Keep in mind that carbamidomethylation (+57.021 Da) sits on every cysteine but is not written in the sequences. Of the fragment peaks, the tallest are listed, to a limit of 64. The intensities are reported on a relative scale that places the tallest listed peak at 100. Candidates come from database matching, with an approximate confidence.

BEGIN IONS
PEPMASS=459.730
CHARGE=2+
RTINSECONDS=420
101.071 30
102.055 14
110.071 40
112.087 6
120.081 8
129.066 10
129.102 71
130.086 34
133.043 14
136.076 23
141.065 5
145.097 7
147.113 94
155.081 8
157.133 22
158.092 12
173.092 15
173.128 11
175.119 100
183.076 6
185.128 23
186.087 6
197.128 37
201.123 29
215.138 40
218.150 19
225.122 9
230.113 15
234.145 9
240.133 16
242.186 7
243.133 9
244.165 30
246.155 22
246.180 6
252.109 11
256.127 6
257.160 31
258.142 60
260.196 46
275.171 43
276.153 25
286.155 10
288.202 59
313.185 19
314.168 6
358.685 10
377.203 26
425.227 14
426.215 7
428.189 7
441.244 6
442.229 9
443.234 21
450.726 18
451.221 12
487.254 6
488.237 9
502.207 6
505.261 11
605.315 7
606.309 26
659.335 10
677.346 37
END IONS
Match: QGQDLTEK [95%]
Chemical formula: C37H63N11O16
Monoisotopic mass: 917.4454 Da
Explained intensity: 29%
Bonds covered: 5 of 7
Measured neutral mass: 917.445 Da
Order taken from the database: Q1-G2, D4-L5
Fragment matches: 147.113 y(1), 276.153 y(2), 377.203 y(3), 605.315 y(5), 186.087 b(2), 129.102 y(1)-18, 130.086 y(1)-17, 258.142 y(2)-18, 101.071 a(1), 158.092 a(2), 450.726 precursor-18^2, 102.055 imm(E)

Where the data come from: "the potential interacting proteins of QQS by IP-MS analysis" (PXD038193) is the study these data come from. The biological source of the sample is Arabidopsis thaliana. Conditions of this sample: material: anthers; time: flower stage 12-15; genotype: wild type; extract: anti-FLAG immunoprecipitation. Digestion of the proteins employed trypsin. The peptide ions were fragmented by HCD; the mass spectrometer was LTQ.